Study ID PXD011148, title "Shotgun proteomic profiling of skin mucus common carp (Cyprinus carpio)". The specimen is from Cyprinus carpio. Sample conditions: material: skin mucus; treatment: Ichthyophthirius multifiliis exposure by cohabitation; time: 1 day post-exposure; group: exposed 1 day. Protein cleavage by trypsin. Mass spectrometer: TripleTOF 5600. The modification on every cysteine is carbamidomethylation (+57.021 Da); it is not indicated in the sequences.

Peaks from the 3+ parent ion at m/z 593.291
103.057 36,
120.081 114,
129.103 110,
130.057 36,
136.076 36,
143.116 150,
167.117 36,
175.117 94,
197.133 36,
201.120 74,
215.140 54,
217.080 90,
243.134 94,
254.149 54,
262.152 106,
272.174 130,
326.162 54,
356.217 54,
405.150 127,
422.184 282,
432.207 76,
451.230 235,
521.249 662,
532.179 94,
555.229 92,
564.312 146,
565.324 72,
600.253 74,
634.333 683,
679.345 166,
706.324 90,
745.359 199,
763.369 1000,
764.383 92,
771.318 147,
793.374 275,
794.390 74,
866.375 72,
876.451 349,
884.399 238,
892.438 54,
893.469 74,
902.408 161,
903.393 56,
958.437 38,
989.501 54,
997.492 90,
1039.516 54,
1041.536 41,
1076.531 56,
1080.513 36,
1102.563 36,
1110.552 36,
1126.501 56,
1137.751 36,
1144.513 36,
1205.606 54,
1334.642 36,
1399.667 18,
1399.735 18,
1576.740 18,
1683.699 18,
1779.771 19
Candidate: GLGTDEESLIEIVCSR, probability 0.99
Modifications: only the fixed ones | Molecular formula: C73H124N20O29S | Theoretical neutral mass: 1776.8564 Da | Explained intensity: 62% | Cleavages seen: 9 of 15 | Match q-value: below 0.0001 | Precursor neutral mass: 1776.851 Da | Order not fixed by the main ion series: G1-D5, E7-L9
Assignments:
a2 143.116
y1 175.117
internal-TD 217.080
internal-IE 243.134
y2 262.152
internal-LIE 356.217
y3-NH3 405.150
y3 422.184
y4 521.249
b6-H2O 555.229
y5 634.333
y6-H2O 745.359
y6 763.369
b8-H2O 771.318
y7 876.451
b9-H2O 884.399
b9 902.408
b10-H2O 997.492
b11-H2O 1126.501
b11 1144.513
y10 1205.606
y11 1334.642